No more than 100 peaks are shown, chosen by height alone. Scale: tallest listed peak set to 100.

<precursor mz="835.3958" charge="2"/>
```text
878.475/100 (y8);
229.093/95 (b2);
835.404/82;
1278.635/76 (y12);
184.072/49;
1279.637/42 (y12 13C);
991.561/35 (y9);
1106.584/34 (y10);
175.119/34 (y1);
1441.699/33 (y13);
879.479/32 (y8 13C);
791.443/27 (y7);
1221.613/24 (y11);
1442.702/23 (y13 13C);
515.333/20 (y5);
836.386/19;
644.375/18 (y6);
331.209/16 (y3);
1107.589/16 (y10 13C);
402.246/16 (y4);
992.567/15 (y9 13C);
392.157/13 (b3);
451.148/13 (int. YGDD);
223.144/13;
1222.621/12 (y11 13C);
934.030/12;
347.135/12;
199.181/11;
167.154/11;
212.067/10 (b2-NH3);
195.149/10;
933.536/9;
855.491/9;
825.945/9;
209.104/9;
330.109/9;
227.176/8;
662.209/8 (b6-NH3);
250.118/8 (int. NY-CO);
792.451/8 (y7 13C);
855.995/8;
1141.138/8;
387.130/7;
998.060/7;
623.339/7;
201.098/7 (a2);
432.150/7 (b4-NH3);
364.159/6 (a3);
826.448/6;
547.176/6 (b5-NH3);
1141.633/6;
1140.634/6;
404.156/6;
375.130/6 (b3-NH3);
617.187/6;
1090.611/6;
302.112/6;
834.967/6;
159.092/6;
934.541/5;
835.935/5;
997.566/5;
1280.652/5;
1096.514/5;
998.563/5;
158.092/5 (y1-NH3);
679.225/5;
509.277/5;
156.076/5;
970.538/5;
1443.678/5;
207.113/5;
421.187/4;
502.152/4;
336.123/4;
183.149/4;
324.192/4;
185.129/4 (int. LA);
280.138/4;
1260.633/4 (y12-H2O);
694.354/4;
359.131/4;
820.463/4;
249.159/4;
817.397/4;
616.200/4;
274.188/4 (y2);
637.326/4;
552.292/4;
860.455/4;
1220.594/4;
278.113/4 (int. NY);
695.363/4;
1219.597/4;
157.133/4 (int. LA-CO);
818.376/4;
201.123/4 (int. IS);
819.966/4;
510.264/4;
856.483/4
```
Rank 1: (cam)-GNYGDDISFELAGVR
Confidence in the match: tentative
Measured neutral mass: 1668.777 Da

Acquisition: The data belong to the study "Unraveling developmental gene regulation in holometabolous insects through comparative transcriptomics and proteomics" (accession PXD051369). This one is from Bombyx mori. Digestion protease: trypsin. Instrument used: Orbitrap Exploris 480. Fragmentation used: HCD.